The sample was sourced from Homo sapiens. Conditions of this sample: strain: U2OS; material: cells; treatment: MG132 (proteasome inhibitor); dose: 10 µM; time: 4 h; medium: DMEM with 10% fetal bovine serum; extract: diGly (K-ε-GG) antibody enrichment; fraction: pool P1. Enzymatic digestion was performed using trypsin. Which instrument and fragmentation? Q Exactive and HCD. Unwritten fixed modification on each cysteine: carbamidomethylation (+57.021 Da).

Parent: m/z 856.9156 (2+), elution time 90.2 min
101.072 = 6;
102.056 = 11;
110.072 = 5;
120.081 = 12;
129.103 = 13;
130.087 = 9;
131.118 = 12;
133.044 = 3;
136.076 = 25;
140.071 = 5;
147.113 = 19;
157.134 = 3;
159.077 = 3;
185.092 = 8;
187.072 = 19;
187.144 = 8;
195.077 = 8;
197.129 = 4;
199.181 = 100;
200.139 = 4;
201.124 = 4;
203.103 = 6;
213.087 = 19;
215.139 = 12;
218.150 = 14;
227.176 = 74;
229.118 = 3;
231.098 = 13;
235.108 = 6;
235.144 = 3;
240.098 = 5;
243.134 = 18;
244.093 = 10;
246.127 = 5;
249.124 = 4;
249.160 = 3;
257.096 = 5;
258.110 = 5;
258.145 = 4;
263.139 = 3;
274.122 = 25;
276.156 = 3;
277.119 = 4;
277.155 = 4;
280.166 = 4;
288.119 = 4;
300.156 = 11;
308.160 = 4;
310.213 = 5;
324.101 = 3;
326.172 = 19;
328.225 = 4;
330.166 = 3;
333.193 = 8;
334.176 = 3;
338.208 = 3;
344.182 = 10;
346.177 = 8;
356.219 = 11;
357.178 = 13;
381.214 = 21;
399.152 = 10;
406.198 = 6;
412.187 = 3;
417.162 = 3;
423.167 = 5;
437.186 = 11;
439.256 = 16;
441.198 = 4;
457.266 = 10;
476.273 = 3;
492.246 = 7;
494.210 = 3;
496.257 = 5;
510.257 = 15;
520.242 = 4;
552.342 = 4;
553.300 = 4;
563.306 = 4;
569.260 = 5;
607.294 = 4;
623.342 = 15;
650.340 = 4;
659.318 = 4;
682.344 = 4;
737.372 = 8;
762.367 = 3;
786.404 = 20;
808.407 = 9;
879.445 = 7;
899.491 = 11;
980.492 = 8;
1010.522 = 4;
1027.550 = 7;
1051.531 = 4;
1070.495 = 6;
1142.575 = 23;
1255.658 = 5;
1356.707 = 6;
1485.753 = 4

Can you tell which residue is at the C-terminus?
K, lysine.

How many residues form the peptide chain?
13 amino acid residues.

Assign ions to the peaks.
a1: 102.056
imm F: 120.081
y1-H2O: 129.103
y1-NH3: 130.087
imm Y: 136.076
y1: 147.113
a2: 203.103
b2-H2O: 213.087
b2: 231.098
b3: 288.119
y2: 333.193
b4-H2O: 399.152
b4: 417.162
y3: 496.257
y4: 659.318
y7: 1070.495

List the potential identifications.
ETGELITFYYYWK, 99%
Likely interfering peptide: LLETIDQLYLEYAK (2+), giving y2 218.150, b2 227.176, b3 356.219, y3 381.214, b4 457.266, y4 510.257, y5 623.342, y6 786.404, y7 899.491, y8 1027.550, y9 1142.575, y10 1255.658, y11 1356.707, y12 1485.753